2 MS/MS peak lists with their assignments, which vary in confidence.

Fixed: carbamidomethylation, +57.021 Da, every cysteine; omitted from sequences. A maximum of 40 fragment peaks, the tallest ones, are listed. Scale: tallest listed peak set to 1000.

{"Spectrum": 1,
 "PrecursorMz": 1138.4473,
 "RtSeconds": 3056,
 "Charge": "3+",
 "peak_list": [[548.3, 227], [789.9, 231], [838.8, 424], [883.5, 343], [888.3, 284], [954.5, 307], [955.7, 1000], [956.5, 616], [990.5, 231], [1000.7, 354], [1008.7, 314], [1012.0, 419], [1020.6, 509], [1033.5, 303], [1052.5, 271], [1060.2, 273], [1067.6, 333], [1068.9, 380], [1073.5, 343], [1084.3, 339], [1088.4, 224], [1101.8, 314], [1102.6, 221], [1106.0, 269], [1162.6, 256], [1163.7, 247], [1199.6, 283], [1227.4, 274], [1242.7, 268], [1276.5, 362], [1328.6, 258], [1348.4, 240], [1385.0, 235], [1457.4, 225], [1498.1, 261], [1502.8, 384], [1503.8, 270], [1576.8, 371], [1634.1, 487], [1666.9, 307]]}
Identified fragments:
548.3 → y5
1008.7 → y9
1666.9 → y15
955.7 → y16(2+) +Y[+79.9663]
1012.0 → y17(2+) +I
1068.9 → y18(2+) +N
1033.5 → b8
1162.6 → b9 +E
1502.8 → b12 +INI
1073.5 → b17(2+)
990.5 → y9-H2O
1060.2 → y18-H2O(2+)
1503.8 → b12+i
Best candidate: EEEEEEEEEINIY[+79.9663]AVTEEESDEEGSQEK picked at isotope +2, 0.40; alternatively EEEEEEEEEINIYAVTEEES[+79.9663]DEEGSQEK picked at isotope +2, 0.40; alternatively EEEEEEEEEINIYAVTEEESDEEGS[+79.9663]QEK picked at isotope +2, 0.10; alternatively another sequence or form, 0.10
The site of the modification is ambiguous.

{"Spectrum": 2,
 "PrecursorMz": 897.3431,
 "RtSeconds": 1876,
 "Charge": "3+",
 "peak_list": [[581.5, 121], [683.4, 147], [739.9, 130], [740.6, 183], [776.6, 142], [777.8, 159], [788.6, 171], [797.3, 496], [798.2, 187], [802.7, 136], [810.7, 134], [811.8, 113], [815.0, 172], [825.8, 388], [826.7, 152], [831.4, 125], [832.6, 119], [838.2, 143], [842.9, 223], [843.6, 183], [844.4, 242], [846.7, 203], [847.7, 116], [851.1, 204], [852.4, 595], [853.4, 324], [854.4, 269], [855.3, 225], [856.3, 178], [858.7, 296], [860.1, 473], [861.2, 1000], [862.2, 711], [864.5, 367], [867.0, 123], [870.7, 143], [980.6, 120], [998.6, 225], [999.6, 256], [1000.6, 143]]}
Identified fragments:
683.4 → y7
740.6 → y8 +G
846.7 → b17(2+)
860.1 → y20-H3PO4(2+)
825.8 → b18-H3PO4(2+)
797.3 → y9 or y18(2+)
998.6 → y12 or b23-H3PO4(2+)
864.5 → parent-H3PO4(3+)
Best candidate: GGS[+79.9663]FGGRSSGS[+79.9663]PYGGGYGSGGGSGGYGSR picked at isotope +1, 0.35; alternatively GGSFGGRS[+79.9663]SGS[+79.9663]PYGGGYGSGGGSGGYGSR picked at isotope +1, 0.10; alternatively GGSFGGRSS[+79.9663]GS[+79.9663]PYGGGYGSGGGSGGYGSR picked at isotope +1, 0.10; alternatively GGSFGGRSSGS[+79.9663]PY[+79.9663]GGGYGSGGGSGGYGSR picked at isotope +1, 0.05; alternatively another sequence or form, 0.40
The site of the modification is ambiguous.

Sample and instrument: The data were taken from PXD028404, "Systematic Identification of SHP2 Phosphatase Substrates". Sample source (organism): Homo sapiens. Recorded for this sample: strain: HEK293 SHP2 knockout; material: cells; genotype: SHP2 C459S/D425A substrate-trapping mutant; treatment: EGF. Peptides were generated by digestion with trypsin. The instrument in this experiment was LTQ Orbitrap Velos; ions were fragmented by CID. Fragment m/z values are accurate only to about 0.5.